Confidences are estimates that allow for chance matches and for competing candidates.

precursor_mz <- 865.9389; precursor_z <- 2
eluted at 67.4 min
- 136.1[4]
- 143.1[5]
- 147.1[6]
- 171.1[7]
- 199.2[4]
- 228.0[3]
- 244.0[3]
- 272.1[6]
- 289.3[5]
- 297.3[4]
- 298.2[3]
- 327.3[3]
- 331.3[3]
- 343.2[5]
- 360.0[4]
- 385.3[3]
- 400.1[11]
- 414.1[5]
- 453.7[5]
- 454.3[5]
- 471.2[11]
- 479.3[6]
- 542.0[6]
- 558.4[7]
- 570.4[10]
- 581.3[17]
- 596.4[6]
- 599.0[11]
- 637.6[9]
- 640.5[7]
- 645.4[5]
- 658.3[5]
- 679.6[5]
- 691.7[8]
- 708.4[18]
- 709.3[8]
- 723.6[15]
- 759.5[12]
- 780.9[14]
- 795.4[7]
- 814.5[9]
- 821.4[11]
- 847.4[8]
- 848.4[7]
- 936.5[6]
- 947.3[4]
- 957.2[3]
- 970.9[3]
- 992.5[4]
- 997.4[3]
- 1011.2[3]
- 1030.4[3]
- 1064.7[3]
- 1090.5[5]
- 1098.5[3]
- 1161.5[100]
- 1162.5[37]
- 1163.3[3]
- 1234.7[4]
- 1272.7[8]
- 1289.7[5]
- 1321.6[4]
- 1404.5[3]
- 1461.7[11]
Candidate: VAVGDQPQDIEYQIR
P(correct): 0.99
Lower-ranked matches: none in contention
PTMs: none | Calculated monoisotopic mass: 1729.8635 Da | Error: -0.2 ppm | Organism: Danio rerio | Order not shown by the fragments: V1-A2, P7-Q8, E11-R15
Peak annotations: 708.4 (y(5)+) | 821.4 (y(6)+ +I) | 936.5 (y(7)+ +D) | 1161.5 (y(9)+ +PQ) | 581.3 (y(9)++) | 1289.7 (y(10)+ +Q) | 645.4 (y(10)++) | 1461.7 (y(12)+ +GD) | 780.9 (y(13)++ +V) | 171.1 (b(2)+ +VA) | 327.3 (b(4)+ +VG) | 570.4 (b(6)+ +DQ) | 795.4 (b(8)+ +PQ) | 143.1 (a(2)+) | 414.1 (a(5)+) | 136.1 (Y immonium) | 709.3 (y(5)+ 13C) | 1162.5 (y(9)+ 13C)

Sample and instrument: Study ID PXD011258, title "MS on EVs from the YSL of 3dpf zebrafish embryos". The sample was prepared from Danio rerio. Conditions of this sample: material: extracellular vesicles. Digestion enzyme: trypsin. Acquisition details: instrument LTQ Orbitrap, fragmentation HCD. The fragment scans are low resolution (about ±0.5 m/z).